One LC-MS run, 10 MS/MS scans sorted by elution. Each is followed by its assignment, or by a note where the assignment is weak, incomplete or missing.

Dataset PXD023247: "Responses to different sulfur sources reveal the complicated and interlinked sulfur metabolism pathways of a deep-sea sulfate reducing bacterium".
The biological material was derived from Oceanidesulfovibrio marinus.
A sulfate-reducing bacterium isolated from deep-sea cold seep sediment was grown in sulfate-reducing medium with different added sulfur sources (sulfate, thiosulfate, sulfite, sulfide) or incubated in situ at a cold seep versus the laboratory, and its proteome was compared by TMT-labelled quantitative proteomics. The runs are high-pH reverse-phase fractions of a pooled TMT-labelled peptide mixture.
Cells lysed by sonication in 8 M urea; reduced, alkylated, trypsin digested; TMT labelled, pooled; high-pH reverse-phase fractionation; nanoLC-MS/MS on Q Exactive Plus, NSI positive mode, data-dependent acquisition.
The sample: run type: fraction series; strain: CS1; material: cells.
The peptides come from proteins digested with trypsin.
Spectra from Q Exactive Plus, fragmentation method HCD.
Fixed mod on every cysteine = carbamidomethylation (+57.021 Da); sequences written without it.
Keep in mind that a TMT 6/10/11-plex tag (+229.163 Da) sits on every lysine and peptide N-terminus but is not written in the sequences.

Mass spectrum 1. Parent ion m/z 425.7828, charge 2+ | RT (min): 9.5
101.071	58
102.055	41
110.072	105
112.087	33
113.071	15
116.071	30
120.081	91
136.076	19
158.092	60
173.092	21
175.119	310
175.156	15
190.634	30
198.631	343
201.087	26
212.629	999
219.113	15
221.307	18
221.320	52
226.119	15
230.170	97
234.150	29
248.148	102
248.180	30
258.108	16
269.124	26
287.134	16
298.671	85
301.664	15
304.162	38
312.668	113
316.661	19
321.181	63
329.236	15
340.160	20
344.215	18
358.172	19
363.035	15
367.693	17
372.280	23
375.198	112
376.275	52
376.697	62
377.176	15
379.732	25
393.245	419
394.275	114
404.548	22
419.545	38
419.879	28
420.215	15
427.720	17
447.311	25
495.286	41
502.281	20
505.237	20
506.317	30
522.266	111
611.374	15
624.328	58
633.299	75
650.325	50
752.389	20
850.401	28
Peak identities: none
Putative peptide: unknown

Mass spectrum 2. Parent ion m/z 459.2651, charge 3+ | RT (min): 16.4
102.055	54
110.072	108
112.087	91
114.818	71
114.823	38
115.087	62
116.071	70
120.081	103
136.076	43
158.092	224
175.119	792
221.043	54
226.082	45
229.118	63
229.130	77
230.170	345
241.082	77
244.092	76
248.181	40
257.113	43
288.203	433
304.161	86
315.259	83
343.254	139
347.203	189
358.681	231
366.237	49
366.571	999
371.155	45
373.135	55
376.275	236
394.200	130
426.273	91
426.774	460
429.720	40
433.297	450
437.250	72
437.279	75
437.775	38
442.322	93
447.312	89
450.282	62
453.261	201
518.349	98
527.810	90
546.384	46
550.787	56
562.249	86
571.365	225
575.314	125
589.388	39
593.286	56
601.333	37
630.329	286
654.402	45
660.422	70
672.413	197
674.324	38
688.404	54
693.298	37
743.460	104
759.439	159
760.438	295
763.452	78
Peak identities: 110.07 = imm(H), 120.08 = imm(F), 230.17 = cleaved tag, 358.68 = b4^2, 376.28 = y1, 394.20 = b5^2, 429.72 = b6^2, 447.31 = y2, 453.26 = prec-18^3, 518.35 = y3, 589.39 = y4, 601.33 = b3, 660.42 = y5
Putative peptide: SHFDAAAAK
How sure: 65%
Runners-up: none

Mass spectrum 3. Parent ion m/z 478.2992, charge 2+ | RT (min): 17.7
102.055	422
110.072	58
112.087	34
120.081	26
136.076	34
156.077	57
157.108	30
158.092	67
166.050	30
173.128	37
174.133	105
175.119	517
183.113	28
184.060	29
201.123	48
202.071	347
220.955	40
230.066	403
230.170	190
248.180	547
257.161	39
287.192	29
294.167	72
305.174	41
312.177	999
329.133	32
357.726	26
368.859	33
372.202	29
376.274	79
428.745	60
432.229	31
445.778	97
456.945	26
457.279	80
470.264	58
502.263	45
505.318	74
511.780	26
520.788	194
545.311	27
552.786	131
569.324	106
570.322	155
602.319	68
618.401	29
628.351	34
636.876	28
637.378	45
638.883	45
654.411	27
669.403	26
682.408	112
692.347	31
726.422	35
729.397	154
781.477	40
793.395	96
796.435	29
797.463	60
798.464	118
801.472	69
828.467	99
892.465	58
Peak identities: 112.09 = imm(R-17), 157.11 = y1-18, 158.09 = y1-17, 175.12 = y1, 230.17 = cleaved tag, 257.16 = y2-17, 287.19 = b1, 569.32 = b4, 654.41 = a5, 669.40 = y6, 682.41 = b5, 781.48 = b6
Putative peptide: GPQGLVR
How sure: 40%
Runners-up: none

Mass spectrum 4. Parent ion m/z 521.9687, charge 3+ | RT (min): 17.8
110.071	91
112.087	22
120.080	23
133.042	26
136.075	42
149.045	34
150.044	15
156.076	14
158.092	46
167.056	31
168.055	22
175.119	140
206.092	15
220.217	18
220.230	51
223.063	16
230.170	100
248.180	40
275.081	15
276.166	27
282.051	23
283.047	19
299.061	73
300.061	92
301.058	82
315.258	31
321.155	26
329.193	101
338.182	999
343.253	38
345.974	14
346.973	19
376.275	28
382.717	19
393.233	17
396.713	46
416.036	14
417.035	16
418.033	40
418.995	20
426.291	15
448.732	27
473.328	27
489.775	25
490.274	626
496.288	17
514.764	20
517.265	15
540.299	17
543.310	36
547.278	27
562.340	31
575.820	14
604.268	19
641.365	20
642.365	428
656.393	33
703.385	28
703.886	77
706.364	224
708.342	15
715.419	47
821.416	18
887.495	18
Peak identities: 112.09 = imm(R-17), 136.08 = imm(Y), 230.17 = cleaved tag, 376.28 = y1, 393.23 = b1, 396.71 = b4^2, 562.34 = y3
Putative peptide: YENRPLGEK
How sure: 35%
Runners-up: none

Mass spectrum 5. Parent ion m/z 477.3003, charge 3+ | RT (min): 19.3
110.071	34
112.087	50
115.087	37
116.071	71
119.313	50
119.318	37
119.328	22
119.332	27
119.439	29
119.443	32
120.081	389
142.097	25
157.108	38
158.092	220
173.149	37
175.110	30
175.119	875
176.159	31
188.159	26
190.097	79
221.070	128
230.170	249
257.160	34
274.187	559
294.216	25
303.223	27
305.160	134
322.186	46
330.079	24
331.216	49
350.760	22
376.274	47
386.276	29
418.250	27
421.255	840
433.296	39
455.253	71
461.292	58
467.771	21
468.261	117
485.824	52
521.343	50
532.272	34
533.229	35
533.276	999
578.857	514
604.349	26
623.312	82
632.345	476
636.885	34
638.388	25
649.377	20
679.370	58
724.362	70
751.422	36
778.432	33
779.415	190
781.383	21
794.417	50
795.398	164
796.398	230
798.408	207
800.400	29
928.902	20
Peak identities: 112.09 = imm(R-17), 157.11 = y1-18, 158.09 = y1-17, 175.12 = y1, 230.17 = cleaved tag, 257.16 = y2-17, 274.19 = y2, 294.22 = b1^2, 350.76 = b2^2, 386.28 = b3^2, 485.82 = b6^2, 521.34 = b7^2, 578.86 = b8^2
Putative peptide: KLAGAAADVR
How sure: 75%
Runners-up: none

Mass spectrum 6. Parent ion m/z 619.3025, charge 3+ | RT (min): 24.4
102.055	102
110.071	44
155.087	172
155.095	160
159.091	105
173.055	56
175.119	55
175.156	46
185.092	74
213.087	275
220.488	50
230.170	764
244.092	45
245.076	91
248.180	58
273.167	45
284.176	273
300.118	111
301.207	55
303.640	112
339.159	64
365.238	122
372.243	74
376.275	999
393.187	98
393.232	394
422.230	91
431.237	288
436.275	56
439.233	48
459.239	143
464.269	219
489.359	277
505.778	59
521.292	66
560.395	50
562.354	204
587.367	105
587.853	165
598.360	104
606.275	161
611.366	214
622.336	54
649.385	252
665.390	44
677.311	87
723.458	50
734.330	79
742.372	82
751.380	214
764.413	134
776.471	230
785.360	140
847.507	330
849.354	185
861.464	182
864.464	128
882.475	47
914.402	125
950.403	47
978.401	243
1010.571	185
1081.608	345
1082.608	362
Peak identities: none
Putative peptide: unidentified

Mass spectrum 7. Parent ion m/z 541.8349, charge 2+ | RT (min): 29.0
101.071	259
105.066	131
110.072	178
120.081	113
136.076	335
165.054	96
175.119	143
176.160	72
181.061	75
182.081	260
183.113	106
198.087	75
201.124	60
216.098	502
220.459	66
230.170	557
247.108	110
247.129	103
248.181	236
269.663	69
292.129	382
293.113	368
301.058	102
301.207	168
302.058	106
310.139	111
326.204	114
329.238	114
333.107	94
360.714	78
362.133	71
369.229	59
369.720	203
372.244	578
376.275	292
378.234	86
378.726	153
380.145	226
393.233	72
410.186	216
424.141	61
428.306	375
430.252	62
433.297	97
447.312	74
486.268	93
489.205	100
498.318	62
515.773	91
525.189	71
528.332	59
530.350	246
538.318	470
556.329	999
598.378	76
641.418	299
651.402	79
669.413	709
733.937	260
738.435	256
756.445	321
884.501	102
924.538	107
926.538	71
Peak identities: none
Putative peptide: no reliable match

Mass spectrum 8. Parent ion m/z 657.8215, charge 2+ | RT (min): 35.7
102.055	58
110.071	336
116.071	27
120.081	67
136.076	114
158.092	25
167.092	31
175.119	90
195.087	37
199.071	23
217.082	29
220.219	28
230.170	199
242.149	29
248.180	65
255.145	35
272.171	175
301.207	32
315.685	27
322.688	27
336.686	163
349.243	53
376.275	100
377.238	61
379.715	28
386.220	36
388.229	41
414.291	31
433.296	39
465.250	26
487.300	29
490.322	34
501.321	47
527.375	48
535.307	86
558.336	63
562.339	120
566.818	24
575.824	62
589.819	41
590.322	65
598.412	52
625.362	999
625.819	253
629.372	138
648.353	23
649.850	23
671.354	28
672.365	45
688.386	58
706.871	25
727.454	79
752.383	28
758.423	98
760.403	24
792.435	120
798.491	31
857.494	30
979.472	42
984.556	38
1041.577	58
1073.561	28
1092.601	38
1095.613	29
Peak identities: none
Putative peptide: no confident match

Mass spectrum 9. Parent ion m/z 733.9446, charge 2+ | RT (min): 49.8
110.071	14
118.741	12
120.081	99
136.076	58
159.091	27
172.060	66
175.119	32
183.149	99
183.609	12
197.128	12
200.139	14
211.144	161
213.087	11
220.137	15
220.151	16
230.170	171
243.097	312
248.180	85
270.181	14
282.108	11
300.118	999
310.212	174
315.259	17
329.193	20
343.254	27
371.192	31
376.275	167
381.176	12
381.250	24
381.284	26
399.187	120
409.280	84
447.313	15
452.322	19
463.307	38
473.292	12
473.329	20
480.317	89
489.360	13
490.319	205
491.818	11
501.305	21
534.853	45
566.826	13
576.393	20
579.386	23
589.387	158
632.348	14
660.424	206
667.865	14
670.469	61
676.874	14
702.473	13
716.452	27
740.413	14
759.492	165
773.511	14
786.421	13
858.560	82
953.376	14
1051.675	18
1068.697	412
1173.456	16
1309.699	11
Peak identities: none
Putative peptide: no confident match

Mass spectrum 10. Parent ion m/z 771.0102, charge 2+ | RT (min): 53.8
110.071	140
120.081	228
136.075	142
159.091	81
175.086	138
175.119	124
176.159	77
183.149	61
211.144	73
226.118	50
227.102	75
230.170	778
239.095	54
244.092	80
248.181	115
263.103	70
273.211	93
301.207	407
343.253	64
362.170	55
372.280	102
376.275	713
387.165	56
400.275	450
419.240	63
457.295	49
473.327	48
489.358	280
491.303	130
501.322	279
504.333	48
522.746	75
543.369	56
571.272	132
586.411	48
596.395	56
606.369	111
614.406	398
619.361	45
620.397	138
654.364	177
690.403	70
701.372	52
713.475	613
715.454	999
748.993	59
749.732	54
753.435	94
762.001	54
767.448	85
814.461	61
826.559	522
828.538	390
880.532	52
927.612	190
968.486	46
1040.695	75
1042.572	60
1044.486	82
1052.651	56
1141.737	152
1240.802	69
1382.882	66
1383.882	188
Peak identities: none
Putative peptide: unassigned